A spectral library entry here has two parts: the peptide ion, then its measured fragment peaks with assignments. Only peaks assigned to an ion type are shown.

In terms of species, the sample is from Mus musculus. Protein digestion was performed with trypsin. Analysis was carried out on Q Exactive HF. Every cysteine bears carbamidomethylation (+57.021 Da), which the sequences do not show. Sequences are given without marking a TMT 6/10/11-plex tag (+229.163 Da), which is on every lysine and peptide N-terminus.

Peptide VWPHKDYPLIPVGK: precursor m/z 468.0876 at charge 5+
136.076	5	imm. Y
159.092	4	imm. W
169.134	21	PV-CO internal
183.149	8	PL-CO internal
197.129	4	PV internal
211.144	3	PL internal
230.170	49	intact tag
301.243	6	a1
315.213	7	y4²⁺
329.238	18	b1
369.567	9	b5³⁺
375.218	10	b4²⁺
376.276	16	y1
407.909	96	b6³⁺
433.297	100	y2
462.264	47	b7³⁺
473.292	6	KD internal
487.323	3	a2
494.615	30	b8³⁺
515.318	34	b2
532.310	6	b9³⁺
532.366	28	y3
553.847	2	b5²⁺
610.349	5	HKD internal
611.361	31	b6²⁺
629.419	15	y4
692.892	15	b7²⁺
707.403	5	PHKD internal
741.418	3	b8²⁺
How sure: 0.99

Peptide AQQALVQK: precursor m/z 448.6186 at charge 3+
230.170	100	intact tag
273.212	7	a1
301.207	23	b1
376.276	69	y1
429.266	37	b2
486.324	4	y2-H2O
487.308	20	y2-NH3
504.334	39	y2
529.330	11	a3
557.324	67	b3
600.367	14	a4
603.402	16	y3
628.362	44	b4
741.447	8	b5
How sure: 0.99